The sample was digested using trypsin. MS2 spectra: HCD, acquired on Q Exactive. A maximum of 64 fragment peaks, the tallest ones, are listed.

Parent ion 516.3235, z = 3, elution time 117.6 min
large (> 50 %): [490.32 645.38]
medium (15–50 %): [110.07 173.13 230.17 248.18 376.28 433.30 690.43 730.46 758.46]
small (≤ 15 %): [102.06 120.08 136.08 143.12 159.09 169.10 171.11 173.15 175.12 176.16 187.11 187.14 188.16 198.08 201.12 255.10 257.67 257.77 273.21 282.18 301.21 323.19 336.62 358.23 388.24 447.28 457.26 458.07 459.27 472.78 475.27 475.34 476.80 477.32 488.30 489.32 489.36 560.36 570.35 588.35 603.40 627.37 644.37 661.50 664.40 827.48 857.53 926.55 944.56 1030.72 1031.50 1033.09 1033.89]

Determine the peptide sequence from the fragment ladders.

From precursor m/z 516.3235 and charge 3+, the neutral mass comes to 1545.949 Da.

Here is the y series, read from the C-terminus and starting from water plus a proton (19.018):
y1 376.28: +357.26 = K(+229.16)
y2 433.30: +57.02 = G
y3 490.32: +57.02 = G
y4 603.40: +113.08 = L/I
y5 690.43: +87.03 = S
Taking the last y ion from MH+ leaves 856.53 = a gap (residues unknown)

b-ion ladder, read starting at the N-terminus, from a single proton (1.007):
b1 301.21: +300.20 = A with the terminal +229.16
b2 388.24: +87.03 = S
b3 475.27: +87.03 = S
b4 588.35: +113.08 = L/I
b5 645.38: +57.03 = G
b6 758.46: +113.08 = L/I
b7 857.53: +99.07 = V
b8 944.56: +87.03 = S

Matched to (+229.16)-ASSLGLVSLGGK(+229.16), 1545.950 Da calc. Caveat: nothing in these steps tells L from I.

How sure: 0.99
Marked peaks: 143.12: int(LG-28); 169.10: int(VS-18); 171.11: int(LG); 173.13: int(SL-28); 187.11: int(VS); 201.12: int(SL); 230.17: tag ion; 273.21: a1; 301.21: b1; 376.28: y1; 388.24: b2; 433.30: y2; 447.28: a3; 457.26: b3-18; 475.27: b3; 490.32: y3; 560.36: a4; 570.35: b4-18; 588.35: b4; 603.40: y4; 627.37: b5-18; 645.38: b5; 690.43: y5; 730.46: a6; 758.46: b6; 857.53: b7; 926.55: b8-18; 944.56: b8